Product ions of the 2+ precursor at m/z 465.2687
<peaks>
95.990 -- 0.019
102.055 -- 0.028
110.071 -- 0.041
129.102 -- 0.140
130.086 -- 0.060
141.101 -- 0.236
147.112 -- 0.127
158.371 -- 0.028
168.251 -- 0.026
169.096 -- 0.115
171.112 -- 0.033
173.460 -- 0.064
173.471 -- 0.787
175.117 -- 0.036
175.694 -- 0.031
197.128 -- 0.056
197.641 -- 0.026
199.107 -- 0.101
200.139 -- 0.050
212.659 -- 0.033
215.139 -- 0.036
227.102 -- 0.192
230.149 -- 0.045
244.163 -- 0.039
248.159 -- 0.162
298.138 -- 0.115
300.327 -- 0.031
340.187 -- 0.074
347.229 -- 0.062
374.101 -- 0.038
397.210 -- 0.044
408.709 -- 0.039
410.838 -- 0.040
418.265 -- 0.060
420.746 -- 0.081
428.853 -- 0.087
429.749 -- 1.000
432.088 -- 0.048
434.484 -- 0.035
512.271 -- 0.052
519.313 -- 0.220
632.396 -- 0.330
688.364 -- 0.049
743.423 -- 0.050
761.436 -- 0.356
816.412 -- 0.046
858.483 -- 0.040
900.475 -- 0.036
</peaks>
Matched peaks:
m/z 429.75: y8^2+
m/z 761.44: y7
m/z 632.40: y6
m/z 141.10: a2
m/z 519.31: y5
m/z 227.10: internal PE
m/z 248.16: y2
m/z 129.10: y1-H2O
m/z 147.11: y1
m/z 169.10: b2
m/z 298.14: b3
m/z 199.11: internal PE-CO
m/z 420.75: y8-H2O^2+
m/z 340.19: internal PEI
m/z 347.23: y3
m/z 418.27: y4
m/z 130.09: y1-NH3
m/z 197.13: internal IT-H2O
m/z 512.27: b5
m/z 743.42: y7-H2O
m/z 230.15: y2-H2O
m/z 858.48: y8
m/z 215.14: internal IT
m/z 171.11: internal AV
m/z 102.06: E immonium
Candidate: APEITAVTK
P(correct): 0.99
Modified residues: none
Elemental formula: C41H72N10O14
Calculated monoisotopic mass: 928.5229 Da
Mass error: -0.1 ppm
Bond coverage: 8 of 8
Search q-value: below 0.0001
Observed mass: 928.523 Da
Order not fixed by the main ion series: none

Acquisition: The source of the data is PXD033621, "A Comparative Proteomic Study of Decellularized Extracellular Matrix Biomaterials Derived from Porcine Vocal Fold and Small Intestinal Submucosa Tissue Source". The sample was prepared from Sus scrofa. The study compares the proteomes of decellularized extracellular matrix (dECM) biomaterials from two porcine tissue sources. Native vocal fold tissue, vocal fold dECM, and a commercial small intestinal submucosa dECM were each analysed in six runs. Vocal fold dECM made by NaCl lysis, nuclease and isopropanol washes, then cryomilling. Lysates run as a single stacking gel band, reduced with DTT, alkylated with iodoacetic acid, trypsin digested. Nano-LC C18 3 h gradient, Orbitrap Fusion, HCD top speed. Sample details: material: vocal fold; treatment: native (not decellularized). Proteolysis: trypsin. These spectra were measured on Orbitrap Fusion.